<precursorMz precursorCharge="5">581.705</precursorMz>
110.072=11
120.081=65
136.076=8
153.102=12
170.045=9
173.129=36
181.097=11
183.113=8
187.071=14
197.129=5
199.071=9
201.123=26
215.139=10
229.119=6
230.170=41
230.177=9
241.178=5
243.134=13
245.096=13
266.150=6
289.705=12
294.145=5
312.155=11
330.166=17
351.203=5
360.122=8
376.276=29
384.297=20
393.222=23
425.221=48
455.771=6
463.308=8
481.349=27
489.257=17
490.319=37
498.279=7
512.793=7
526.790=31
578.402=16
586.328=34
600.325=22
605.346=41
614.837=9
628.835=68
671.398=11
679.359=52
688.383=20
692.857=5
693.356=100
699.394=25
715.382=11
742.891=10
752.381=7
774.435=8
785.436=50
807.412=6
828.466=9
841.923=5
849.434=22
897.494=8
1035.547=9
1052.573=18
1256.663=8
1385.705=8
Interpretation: [TMT6plex]-IREYFGGFGEVESIELPM[Oxidation]DNK[TMT6plex] - confident
Calculated mass: 2903.4781 Da; Intensity explained: 73%; Species: Homo sapiens; Neutral mass: 2903.489 Da
Peak identities: 376.276 y1 +K[TMT6plex]; 490.319 y2 +N; 605.346 y3 +D; 752.381 y4 +M[Oxidation]; 849.434 y5 +P; 425.221 y5^2; 498.279 b6^2; 1052.573 b7 +G; 526.790 b7^2; 600.325 b8^2 +F; 1256.663 b9 +G; 628.835 b9^2; 1385.705 b10 +E; 693.356 b10^2; 742.891 b11^2 +V; 807.412 b12^2 +E; 688.383 y4-CH4SO; 785.436 y5-CH4SO; 393.222 y5-CH4SO^2; 481.349 b2-H2O; 241.178 b2-H2O^2; 774.435 b4-NH3; 1035.547 b7-NH3; 841.923 b13-H2O^2; 173.129 internal SI-CO; 183.113 internal SI-H2O; 187.071 internal GE; 201.123 internal SI; 215.139 internal IE-CO; 229.119 internal EV; 243.134 internal IE; 245.096 internal PM[Oxidation]; 312.155 internal ESI-H2O; 330.166 internal ESI; 360.122 internal PM[Oxidation]D; 120.081 immonium F; 136.076 immonium Y; 230.170 whole tag

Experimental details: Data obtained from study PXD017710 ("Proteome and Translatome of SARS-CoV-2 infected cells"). Derived from Homo sapiens. Experimental condition: run type: fraction series; material: cells; fraction: 5. Proteins were cut into peptides with trypsin. Spectra were acquired by HCD fragmentation; the instrument was Q Exactive HF.